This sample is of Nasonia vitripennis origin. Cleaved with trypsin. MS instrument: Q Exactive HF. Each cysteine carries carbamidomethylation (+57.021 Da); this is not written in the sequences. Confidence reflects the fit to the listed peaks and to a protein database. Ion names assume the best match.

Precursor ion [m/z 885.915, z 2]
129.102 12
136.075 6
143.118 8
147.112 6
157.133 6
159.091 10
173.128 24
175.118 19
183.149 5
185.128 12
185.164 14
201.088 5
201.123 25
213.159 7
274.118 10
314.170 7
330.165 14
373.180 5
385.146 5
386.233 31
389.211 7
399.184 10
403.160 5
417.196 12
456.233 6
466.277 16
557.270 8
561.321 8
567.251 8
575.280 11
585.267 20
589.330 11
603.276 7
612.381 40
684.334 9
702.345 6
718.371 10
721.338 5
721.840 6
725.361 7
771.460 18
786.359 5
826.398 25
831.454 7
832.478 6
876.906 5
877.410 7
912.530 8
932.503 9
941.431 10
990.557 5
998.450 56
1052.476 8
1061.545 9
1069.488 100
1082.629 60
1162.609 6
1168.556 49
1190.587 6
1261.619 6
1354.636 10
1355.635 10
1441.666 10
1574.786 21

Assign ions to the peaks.
1069.488 = y10; 998.450 = y9; 1168.556 = y11; 201.123 = b2; 826.398 = y7; 173.128 = a2; 585.267 = b5-H2O; 175.118 = y1; 466.277 = y3; 330.165 = b3; 417.196 = b4; 575.280 = a5; 399.184 = b4-H2O; 1355.635 = y12 M+1; 1441.666 = y13; 1354.636 = y12; 941.431 = y8; 274.118 = internal SW; 159.091 = W immonium; 684.334 = b6-H2O; 603.276 = b5; 725.361 = y6; 877.410 = precursor-NH3(2+); 721.840 = y13(2+) M+1; 136.075 = Y immonium; 702.345 = b6; 721.338 = y13(2+); 876.906 = precursor-H2O(2+); 403.160 = internal ESW

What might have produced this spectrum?
* SLESWVAGDTSGDYKR [high, 99%]

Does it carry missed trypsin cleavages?
Missed after K15; count 1.

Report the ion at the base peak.
That's y10 at m/z 1069.488, in other words the last 10 residues (AGDTSGDYKR), charge 1+.

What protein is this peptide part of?
Annexin (100113651, A0A7M7GD71), residues 301 to 316.

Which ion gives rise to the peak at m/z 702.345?
At m/z 702.345: b6, corresponding to the first 6 residues (SLESWV), charge 1+.